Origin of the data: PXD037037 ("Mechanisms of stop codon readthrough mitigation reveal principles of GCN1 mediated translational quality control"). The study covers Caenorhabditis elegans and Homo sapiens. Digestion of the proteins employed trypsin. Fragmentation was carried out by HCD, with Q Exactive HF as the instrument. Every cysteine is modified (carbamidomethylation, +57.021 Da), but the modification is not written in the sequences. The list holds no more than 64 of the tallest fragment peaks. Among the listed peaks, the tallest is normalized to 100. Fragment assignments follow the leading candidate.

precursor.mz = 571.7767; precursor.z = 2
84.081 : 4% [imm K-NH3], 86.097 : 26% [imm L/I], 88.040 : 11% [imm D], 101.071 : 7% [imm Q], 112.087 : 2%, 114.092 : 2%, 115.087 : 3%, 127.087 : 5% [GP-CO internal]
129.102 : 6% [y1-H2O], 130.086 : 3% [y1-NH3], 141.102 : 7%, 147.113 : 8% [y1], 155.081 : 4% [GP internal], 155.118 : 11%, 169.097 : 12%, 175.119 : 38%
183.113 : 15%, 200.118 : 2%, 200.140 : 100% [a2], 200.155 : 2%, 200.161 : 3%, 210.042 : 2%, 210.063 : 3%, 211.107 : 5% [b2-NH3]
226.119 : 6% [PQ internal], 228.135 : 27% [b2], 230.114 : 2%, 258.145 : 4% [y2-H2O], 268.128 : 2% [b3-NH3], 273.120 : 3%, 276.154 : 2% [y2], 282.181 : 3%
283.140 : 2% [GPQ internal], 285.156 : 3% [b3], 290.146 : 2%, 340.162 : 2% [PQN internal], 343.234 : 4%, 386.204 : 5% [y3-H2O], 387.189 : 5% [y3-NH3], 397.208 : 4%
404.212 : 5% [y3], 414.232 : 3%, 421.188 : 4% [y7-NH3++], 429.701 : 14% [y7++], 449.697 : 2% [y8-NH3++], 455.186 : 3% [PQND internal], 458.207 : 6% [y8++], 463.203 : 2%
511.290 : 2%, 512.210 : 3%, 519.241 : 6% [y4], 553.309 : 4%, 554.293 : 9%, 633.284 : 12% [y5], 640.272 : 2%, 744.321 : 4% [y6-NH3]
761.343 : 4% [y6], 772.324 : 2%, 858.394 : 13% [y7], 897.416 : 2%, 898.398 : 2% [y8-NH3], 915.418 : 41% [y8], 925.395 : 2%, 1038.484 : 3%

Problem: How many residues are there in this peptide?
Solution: 10 residues long.

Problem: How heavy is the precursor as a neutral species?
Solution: Applying (m/z − 1.00728) × 2 yields 1141.539 Da.

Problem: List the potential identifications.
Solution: NIGPQNDQEK
Estimated probability: 99%

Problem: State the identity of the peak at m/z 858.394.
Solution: The peak at m/z 858.394 is the ion y7, which here means the last 7 residues (PQNDQEK), charge 1+.

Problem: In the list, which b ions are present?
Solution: b2 and b3.

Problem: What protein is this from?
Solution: Acetyl-CoA hydrolase (acer-1, Q18599, Caenorhabditis elegans), residues 220 to 229.

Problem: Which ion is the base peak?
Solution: That peak, m/z 200.140, is a2: the first 2 residues (NI), charge 1+, minus CO.